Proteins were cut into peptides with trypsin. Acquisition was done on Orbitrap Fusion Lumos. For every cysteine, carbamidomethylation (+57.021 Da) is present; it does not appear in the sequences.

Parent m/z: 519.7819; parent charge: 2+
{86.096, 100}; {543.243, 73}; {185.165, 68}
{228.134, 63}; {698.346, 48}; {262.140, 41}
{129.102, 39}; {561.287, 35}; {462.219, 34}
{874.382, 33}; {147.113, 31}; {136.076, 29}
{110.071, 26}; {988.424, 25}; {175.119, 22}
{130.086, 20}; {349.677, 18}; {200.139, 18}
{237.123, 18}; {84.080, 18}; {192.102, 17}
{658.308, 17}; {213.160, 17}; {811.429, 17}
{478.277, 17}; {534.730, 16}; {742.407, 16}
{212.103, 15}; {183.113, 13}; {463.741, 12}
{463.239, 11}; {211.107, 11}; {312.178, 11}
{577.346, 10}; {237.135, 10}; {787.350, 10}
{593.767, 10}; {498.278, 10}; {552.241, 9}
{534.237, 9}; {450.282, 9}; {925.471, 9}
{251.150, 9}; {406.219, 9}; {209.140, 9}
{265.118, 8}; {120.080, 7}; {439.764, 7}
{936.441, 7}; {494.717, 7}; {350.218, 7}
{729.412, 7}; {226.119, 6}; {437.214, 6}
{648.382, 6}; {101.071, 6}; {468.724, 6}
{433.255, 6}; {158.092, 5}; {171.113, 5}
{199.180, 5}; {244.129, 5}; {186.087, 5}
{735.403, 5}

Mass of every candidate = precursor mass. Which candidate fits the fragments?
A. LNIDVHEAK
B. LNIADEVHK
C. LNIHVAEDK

Candidate C, LNIHVAEDK.

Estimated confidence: 0.99
Peaks accounted for:
* 86.096 = imm. L/I
* 228.134 = b2
* 698.346 = y6
* 262.140 = y2
* 129.102 = y1-H2O
* 561.287 = y5
* 462.219 = y4
* 147.113 = y1
* 110.071 = imm. H
* 130.086 = y1-NH3
* 349.677 = y6^2
* 200.139 = a2
* 84.080 = imm. K-NH3
* 811.429 = y7
* 478.277 = b4
* 463.741 = y8^2 13C
* 463.239 = y8^2
* 211.107 = b2-NH3
* 577.346 = b5
* 237.135 = HV internal
* 450.282 = a4
* 925.471 = y8
* 251.150 = IH internal
* 406.219 = y7^2
* 209.140 = HV-CO internal
* 350.218 = IHV internal
* 437.214 = HVAE internal
* 648.382 = b6
* 171.113 = VA internal
* 244.129 = y2-H2O